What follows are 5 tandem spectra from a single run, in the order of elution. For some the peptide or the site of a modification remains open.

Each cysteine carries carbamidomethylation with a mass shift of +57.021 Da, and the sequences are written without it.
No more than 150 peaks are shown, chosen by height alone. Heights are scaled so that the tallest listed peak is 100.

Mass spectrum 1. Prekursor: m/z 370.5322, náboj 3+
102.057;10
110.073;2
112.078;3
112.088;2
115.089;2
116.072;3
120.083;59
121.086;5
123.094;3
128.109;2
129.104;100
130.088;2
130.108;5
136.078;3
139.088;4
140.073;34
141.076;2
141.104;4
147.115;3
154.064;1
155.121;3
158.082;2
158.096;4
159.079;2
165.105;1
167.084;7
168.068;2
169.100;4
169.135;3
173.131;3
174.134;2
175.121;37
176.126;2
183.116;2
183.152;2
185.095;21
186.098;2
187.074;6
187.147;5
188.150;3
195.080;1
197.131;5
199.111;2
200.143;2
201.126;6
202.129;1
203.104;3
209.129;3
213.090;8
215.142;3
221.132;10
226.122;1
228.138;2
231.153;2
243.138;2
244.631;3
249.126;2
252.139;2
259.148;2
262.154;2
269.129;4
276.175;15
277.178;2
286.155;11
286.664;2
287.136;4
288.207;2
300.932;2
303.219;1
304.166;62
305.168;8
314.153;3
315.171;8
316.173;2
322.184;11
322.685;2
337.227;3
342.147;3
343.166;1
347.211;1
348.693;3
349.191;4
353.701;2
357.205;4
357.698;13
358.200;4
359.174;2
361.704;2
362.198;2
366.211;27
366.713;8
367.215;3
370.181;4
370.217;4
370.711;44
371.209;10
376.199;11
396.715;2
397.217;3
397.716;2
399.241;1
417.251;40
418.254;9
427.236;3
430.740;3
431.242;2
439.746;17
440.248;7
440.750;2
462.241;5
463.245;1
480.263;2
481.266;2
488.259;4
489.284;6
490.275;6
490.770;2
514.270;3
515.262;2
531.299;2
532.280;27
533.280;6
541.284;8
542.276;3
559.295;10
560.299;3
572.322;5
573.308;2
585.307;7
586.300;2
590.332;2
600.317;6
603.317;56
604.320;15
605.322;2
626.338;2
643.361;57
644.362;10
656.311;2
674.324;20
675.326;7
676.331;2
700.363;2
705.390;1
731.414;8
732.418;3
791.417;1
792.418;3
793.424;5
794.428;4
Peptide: ETFKADIER selected as M+1
Chance of being right: 99%
Alternatives: nothing close
Fragment annotation:
y1 175.121
y2 304.166
y3 417.251
y3^2 209.129
y4 532.280
y5 603.317
y6 731.414
y6^2 366.211
y7^2 439.746
y8^2 490.275
y1-17 158.096
y2-18 286.155
y2-17 287.136
y3-18 399.241
y4-18 514.270
y5-18 585.307
y6-18^2 357.205
y6-17^2 357.698
y7-18^2 430.740
y8-18^2 481.266
b2-18 213.090
b4-18 488.259
b4-18^2 244.631
b5-18 559.295
b6-18 674.324
a1 102.057
a2 203.104
internal-AD-28 159.079
internal-AD 187.074
internal-KA 200.143
internal-IE-28 215.142
internal-TF-28 221.132
internal-IE 243.138
internal-TF 249.126
internal-FK 276.175
internal-KAD 315.171
internal-FKA 347.211
internal-FKAD 462.241
imm. R-17 112.088
imm. F 120.083
imm. F isotope 121.086
y1 isotope 176.126
internal-FK isotope 277.178
y2 isotope 305.168
internal-KAD isotope 316.173
y6-17^2 isotope 358.200
y6^2 isotope 366.713
y6^2 2nd isotope 367.215
y3 isotope 418.254
y7-18^2 isotope 431.242
y7^2 isotope 440.248
y7^2 2nd isotope 440.750
internal-FKAD isotope 463.245
y4 isotope 533.280
b5-18 isotope 560.299
y5 isotope 604.320
y5 2nd isotope 605.322
b6-18 isotope 675.326
b6-18 2nd isotope 676.331
y6 isotope 732.418

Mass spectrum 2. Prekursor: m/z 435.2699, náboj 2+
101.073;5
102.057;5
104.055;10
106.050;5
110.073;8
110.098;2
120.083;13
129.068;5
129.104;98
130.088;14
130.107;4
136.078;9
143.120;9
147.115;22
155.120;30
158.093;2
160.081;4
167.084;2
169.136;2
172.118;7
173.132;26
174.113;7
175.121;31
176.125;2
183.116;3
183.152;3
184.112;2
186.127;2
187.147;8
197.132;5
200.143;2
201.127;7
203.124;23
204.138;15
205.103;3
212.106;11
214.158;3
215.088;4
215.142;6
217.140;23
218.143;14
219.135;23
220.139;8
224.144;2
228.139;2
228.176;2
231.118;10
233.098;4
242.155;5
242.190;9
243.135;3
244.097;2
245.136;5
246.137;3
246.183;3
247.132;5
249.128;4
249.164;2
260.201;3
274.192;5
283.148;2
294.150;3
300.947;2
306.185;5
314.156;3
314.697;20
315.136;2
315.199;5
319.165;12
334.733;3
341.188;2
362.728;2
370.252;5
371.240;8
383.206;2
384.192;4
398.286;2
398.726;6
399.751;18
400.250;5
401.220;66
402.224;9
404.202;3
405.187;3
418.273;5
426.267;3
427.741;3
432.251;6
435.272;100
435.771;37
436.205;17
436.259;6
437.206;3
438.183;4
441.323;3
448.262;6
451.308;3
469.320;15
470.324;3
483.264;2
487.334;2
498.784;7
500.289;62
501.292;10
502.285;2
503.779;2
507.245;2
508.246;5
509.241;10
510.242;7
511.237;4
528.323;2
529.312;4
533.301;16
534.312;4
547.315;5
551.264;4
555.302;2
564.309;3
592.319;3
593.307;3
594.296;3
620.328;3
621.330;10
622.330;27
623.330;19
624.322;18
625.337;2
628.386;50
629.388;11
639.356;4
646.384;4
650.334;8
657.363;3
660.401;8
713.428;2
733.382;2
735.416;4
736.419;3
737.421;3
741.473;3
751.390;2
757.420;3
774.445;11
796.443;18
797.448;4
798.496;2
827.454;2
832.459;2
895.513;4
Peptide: AGIKVPER
Chance of being right: 99%
Alternatives: nothing close
Fragment annotation:
y1 175.121
y3 401.220
y4 500.289
y5 628.386
y5^2 314.697
y6 741.473
y6^2 371.240
y7 798.496
y7^2 399.751
b2 129.068
b3 242.155
b4 370.252
b5 469.320
y1-17 158.093
y3-18 383.206
y3-17 384.192
y4-17 483.264
y5-17^2 306.185
y6-17^2 362.728
b3-18 224.144
b5-18 451.308
a2 101.073
a3 214.158
a5 441.323
precursor-18^2 426.267
precursor^2 435.272
imm. E 102.057
y1 isotope 176.125
y5^2 isotope 315.199
y7^2 isotope 400.250
y3 isotope 402.224
precursor^2 isotope 435.771
b5 isotope 470.324
y4 isotope 501.292
y5 isotope 629.388

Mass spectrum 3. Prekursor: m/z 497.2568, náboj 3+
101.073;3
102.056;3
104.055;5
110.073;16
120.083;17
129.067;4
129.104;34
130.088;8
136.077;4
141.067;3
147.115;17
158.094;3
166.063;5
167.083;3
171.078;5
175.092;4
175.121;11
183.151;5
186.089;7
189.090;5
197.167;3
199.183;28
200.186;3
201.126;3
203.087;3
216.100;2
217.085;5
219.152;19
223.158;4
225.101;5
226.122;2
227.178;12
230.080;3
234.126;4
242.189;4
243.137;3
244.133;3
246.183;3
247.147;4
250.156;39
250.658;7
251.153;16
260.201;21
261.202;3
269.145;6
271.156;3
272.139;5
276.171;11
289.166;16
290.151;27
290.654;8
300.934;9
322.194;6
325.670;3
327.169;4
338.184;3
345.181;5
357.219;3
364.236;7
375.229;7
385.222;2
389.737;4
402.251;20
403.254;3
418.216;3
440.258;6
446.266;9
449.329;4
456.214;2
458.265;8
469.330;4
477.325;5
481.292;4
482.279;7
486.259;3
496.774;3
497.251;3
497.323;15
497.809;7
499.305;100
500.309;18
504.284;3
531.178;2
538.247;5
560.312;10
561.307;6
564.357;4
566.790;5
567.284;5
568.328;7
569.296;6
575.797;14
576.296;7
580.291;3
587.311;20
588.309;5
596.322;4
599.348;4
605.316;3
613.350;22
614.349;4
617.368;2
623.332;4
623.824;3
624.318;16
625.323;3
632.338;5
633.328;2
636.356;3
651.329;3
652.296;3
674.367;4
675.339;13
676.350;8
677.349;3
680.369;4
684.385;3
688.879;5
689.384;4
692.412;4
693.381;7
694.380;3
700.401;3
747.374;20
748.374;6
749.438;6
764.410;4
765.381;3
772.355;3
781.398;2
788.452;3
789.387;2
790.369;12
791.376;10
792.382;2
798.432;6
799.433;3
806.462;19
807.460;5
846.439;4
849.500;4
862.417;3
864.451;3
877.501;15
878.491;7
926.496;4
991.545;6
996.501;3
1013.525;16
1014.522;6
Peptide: TDKIEIDN[Deamidated]NADLK
Chance of being right: 95%
Alternatives: nothing close
Fragment annotation:
y1 147.115
y2 260.201
y3 375.229
y4 446.266
y5 560.312
y6 675.339
y7 790.369
b2 217.085
b3 345.181
b4 458.265
b5 587.311
b6 700.401
y1-18 129.104
y1-17 130.088
y2-18 242.189
y3-18 357.219
y7-18 772.355
b3-18 327.169
b4-18 440.258
b5-18 569.296
a2 189.090
imm. E 102.056
y2 isotope 261.202
b5 isotope 588.309
y7 isotope 791.376
y7 2nd isotope 792.382

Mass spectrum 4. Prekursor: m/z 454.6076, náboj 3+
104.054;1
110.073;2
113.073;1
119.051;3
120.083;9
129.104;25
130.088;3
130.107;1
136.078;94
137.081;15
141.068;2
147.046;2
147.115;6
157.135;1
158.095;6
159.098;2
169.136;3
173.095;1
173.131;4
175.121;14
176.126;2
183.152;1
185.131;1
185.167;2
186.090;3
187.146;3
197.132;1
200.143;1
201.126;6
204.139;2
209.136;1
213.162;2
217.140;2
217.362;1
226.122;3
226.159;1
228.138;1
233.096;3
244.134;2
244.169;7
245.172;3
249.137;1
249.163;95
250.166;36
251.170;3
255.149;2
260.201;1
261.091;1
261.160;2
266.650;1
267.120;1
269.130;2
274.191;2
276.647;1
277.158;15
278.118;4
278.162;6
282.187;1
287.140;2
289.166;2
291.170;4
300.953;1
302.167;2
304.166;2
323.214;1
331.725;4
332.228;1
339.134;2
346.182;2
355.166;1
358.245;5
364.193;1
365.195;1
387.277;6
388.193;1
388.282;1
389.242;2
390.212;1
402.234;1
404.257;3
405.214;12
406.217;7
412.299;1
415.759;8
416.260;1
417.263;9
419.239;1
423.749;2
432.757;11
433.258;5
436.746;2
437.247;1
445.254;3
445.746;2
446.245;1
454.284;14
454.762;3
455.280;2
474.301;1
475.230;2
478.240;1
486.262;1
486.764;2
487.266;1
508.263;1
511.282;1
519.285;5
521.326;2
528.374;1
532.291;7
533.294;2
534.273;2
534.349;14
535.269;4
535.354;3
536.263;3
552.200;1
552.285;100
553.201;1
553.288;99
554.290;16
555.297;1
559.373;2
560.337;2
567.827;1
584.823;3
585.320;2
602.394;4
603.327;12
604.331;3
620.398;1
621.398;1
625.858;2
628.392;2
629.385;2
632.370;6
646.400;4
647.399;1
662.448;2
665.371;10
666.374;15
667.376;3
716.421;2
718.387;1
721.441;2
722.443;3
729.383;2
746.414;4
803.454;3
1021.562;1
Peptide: KVLAFSIAN[Deamidated]NRK
Chance of being right: 65%
Alternatives: nothing close
Fragment annotation:
y1 147.115
y3 417.263
y3^2 209.136
y4 532.291
y4^2 266.650
y5 603.327
y5^2 302.167
y6 716.421
y7 803.454
y7^2 402.234
y9 1021.562
y9^2 511.282
y10^2 567.827
b4 412.299
b5 559.373
b6 646.400
b8^2 415.759
y1-18 129.104
y1-17 130.088
b6-18 628.392
imm. F 120.083
y1-18 isotope 130.107
b8^2 isotope 416.260
y4 isotope 533.294
y5 isotope 604.331
b6 isotope 647.399

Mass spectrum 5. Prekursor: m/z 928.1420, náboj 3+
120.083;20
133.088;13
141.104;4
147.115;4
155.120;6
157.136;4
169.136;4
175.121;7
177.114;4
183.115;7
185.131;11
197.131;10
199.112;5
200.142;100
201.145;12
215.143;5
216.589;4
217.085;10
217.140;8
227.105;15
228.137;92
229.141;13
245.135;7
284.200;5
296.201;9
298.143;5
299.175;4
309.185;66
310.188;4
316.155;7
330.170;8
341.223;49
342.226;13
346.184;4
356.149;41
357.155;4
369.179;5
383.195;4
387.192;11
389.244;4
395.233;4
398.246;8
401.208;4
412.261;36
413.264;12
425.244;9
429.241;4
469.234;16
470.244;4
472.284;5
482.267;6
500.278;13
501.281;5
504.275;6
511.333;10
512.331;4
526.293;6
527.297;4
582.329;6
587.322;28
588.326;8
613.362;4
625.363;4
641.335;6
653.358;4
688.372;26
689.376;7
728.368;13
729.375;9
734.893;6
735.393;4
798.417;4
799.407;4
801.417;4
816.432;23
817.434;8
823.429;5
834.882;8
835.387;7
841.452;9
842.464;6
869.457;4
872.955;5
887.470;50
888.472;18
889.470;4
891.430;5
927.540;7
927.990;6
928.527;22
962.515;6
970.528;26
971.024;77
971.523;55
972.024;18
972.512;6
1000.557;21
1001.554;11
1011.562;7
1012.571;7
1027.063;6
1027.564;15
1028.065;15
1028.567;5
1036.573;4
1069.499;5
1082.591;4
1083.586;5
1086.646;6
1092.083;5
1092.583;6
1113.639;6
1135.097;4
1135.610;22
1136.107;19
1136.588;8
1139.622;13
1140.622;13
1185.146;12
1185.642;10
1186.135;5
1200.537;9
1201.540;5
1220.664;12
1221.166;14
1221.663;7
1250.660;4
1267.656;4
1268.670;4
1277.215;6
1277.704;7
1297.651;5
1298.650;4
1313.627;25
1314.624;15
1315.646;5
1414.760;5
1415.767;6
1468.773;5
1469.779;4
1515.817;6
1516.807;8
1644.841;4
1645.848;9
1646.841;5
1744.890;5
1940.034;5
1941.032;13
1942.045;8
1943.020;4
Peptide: MLSTKDFDFDLPEELIAQTPLSDR selected as M+1
Chance of being right: 90%
Alternatives: nothing close
Fragment annotation:
y1 175.121
y5 587.322
y6 688.372
y7 816.432
y8 887.470
y9 1000.557
y10 1113.639
y13 1468.773
y13^2 734.893
b2 245.135
b10 1200.537
b11 1313.627
b14^2 834.882
b15^2 891.430
y7-18 798.417
y7-17 799.407
y8-18 869.457
a2 217.140
internal-LSD-18 298.143
internal-LSD 316.155
internal-PEE 356.149
internal-LPEE 469.234
internal-PEELIA 653.358
imm. F 120.083
internal-PEE isotope 357.155
y5 isotope 588.326
y6 isotope 689.376
y13^2 isotope 735.393
y7 isotope 817.434
b14^2 isotope 835.387
y8 isotope 888.472
y8 2nd isotope 889.470
y9 isotope 1001.554
b10 isotope 1201.540
b11 isotope 1314.624
y13 isotope 1469.779

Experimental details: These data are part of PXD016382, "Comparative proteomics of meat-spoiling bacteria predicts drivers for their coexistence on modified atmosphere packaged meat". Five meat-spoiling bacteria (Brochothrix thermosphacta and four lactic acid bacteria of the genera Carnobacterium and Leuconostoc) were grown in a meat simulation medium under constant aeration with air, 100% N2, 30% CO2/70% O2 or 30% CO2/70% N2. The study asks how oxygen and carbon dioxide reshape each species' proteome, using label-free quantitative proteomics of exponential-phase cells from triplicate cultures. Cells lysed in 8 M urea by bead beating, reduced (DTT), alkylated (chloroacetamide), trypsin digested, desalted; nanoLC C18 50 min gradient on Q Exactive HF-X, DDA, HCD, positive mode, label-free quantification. Sample conditions: material: bacterial cells; medium: meat simulation medium; time: exponential growth phase. Enzyme: trypsin. Fragmentation by HCD; spectra measured on Q Exactive HF-X.